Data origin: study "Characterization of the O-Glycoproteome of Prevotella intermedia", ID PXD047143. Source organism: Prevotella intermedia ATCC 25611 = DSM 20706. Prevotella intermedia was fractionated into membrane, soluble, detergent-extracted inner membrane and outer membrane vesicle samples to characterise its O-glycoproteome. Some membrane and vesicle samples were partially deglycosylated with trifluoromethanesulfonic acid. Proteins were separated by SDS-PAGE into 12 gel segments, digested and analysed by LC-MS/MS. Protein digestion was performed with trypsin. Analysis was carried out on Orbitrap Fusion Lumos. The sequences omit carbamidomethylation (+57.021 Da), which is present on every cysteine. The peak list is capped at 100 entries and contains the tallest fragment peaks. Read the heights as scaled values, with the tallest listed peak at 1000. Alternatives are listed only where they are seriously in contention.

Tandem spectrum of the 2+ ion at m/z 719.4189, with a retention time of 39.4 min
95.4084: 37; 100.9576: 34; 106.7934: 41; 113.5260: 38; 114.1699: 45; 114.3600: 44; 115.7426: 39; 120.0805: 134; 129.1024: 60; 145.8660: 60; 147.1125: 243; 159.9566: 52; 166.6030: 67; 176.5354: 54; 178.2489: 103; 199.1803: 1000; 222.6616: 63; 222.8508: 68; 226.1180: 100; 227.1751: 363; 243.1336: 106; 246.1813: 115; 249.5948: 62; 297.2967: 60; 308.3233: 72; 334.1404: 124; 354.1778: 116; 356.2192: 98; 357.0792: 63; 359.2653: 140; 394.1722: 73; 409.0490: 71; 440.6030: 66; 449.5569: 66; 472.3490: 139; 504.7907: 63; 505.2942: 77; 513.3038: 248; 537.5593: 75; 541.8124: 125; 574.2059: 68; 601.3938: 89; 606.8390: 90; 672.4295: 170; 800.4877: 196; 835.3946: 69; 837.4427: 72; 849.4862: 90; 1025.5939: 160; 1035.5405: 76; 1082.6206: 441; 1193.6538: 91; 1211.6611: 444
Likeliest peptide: IIEGPQQAEILVK
How sure: 99%
PTMs: none | Monoisotopic mass: 1436.8239 Da | Mass error: -0.4 ppm | Intensity explained: 70% | Bonds covered: 10 of 12 | Protein: 2-amino-3-ketobutyrate coenzyme A ligase (kbl, A0A2G9II59) | Organism: Prevotella intermedia | Observed mass: 1436.823 Da | Residues the ladder does not order: P5-Q6
Peaks accounted for:
147.1125 → y1 +K
246.1813 → y2 +V
359.2653 → y3 +L
472.3490 → y4 +I
601.3938 → y5 +E
672.4295 → y6 +A
800.4877 → y7 +Q
1025.5939 → y9 +PQ
513.3038 → y9++
1082.6206 → y10 +G
541.8124 → y10++
1211.6611 → y11 +E
227.1751 → b2 +II
356.2192 → b3 +E
837.4427 → b8
129.1024 → y1-H2O
504.7907 → y9-NH3++
1193.6538 → y11-H2O
199.1803 → a2
226.1180 → internal PQ
243.1336 → internal IE
354.1778 → internal PQQ
505.2942 → y9-NH3++ 13C